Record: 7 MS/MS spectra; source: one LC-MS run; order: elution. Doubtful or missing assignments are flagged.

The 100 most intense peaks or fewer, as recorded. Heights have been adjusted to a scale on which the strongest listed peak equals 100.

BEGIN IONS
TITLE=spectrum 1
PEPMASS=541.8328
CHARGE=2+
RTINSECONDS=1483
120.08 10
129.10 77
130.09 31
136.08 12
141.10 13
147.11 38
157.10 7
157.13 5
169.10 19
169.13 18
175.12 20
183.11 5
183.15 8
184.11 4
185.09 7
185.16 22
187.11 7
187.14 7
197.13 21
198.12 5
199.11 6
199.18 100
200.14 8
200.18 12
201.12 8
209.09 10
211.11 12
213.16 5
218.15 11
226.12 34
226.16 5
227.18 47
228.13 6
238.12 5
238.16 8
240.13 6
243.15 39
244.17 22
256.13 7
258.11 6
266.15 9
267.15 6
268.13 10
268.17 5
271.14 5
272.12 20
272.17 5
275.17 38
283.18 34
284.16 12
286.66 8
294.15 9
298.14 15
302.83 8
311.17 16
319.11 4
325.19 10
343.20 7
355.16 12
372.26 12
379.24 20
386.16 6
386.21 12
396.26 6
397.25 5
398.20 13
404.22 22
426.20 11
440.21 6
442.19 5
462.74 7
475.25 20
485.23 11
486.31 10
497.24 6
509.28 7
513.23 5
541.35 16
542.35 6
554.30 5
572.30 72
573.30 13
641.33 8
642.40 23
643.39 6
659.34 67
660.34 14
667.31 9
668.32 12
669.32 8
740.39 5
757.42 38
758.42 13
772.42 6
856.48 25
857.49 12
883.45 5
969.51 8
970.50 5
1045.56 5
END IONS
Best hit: no reliable match

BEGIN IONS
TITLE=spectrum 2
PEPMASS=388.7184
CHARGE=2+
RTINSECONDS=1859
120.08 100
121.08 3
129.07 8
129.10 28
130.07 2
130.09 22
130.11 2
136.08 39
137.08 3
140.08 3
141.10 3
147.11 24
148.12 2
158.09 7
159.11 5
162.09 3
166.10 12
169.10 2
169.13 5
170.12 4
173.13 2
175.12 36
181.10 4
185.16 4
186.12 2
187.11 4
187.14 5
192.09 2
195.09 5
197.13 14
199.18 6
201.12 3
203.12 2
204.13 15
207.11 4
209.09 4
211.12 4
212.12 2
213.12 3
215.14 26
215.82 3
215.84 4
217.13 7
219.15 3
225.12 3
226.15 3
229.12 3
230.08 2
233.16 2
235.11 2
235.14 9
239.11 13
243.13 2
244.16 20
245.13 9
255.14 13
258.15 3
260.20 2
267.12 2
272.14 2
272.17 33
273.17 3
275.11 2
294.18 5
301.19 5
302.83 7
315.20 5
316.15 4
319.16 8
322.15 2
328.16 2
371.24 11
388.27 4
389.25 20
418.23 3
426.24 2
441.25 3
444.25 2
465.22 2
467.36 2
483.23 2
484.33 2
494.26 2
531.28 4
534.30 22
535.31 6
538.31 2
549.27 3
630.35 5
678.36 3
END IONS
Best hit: unassigned

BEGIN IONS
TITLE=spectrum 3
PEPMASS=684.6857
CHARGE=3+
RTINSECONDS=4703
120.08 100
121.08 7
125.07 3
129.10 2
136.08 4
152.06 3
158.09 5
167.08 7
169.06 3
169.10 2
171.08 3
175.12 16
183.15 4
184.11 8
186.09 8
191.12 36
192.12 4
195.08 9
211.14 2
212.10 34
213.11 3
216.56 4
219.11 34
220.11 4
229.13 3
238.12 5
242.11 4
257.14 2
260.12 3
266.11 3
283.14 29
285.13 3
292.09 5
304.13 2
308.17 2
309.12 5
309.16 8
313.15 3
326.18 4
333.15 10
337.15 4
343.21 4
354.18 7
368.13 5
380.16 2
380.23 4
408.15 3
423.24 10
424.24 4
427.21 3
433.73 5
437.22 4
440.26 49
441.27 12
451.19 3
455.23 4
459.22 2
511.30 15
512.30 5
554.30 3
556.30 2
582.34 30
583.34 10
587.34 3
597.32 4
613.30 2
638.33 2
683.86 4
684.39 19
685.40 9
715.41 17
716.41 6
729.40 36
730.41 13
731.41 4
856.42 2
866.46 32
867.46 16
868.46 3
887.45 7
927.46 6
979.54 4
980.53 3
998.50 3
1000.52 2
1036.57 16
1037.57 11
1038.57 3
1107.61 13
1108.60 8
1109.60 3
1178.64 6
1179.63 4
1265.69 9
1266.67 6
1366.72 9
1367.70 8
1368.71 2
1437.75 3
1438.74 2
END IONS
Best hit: unassigned

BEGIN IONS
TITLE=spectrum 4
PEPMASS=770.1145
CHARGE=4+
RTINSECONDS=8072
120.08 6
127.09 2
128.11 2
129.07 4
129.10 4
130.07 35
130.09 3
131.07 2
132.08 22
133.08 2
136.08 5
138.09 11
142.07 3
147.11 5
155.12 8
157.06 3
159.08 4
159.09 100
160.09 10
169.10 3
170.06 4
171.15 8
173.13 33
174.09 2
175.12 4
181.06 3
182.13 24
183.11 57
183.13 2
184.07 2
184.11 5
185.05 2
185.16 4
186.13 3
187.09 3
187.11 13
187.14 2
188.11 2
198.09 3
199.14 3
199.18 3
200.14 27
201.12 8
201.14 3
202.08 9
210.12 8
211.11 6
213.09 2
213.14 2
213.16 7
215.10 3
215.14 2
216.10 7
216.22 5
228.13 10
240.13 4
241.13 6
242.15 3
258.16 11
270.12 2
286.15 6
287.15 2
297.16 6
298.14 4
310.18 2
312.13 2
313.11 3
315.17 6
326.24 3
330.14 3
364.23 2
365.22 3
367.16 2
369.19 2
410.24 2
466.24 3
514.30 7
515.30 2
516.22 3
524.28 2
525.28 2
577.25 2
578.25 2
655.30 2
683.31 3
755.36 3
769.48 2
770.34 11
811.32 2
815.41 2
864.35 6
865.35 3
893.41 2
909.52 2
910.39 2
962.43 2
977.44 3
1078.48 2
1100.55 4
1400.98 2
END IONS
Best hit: no confident match

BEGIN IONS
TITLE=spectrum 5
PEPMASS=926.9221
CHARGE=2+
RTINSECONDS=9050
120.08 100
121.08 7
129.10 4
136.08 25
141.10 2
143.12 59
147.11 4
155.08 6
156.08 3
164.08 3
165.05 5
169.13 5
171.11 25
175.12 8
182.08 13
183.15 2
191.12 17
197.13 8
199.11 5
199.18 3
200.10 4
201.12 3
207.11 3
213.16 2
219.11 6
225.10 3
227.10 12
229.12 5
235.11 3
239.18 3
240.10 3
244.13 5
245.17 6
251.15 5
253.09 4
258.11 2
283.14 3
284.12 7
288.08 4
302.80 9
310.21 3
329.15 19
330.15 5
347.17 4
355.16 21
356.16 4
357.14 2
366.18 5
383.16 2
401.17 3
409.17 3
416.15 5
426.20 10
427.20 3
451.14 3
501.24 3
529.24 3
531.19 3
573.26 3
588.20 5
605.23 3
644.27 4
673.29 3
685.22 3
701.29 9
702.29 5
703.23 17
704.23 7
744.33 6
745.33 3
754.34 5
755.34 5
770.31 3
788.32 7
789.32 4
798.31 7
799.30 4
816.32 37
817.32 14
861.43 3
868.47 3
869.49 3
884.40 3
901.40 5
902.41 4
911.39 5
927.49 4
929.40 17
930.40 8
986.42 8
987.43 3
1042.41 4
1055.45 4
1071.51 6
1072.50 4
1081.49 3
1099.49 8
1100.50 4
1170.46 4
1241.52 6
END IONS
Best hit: not identified

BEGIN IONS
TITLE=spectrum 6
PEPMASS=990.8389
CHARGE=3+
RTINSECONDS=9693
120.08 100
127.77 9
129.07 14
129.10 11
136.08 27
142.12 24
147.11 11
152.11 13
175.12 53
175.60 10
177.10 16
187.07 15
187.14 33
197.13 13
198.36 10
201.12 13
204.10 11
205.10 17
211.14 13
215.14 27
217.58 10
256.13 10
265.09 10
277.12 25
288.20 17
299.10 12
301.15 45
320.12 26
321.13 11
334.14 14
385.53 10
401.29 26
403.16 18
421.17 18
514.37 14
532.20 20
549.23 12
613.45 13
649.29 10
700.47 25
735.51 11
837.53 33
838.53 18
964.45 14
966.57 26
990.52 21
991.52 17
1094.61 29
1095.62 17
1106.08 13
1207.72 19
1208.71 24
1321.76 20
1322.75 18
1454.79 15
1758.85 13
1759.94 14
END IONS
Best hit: unidentified
Seems to contain ions of: LTNGFEVSSYIGGEGHNLQEHSVILIR [z=3] - 175.12 -> y1, 215.14 -> b2, 288.20 -> y2, 401.29 -> y3, 514.37 -> y4, 700.47 -> y6, 837.53 -> y7, 966.57 -> y8, 1207.72 -> y10, 1321.76 -> y11

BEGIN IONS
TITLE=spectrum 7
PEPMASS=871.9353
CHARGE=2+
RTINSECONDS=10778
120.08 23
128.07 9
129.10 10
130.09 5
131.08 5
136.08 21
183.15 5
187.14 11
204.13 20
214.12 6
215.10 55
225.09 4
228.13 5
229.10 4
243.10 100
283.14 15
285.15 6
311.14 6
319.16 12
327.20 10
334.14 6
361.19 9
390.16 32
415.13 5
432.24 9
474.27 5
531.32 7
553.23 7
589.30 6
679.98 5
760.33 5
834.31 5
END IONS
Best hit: unknown

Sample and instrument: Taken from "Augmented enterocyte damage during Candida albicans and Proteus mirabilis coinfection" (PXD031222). Species listed for the study: Candida albicans and Proteus mirabilis HI4320. Experimental condition: strain: HI4320; medium: KBM cell culture medium; treatment: none (unconditioned medium); time: 5 h. Proteolytic enzyme: trypsin. Spectrometer: Q Exactive HF.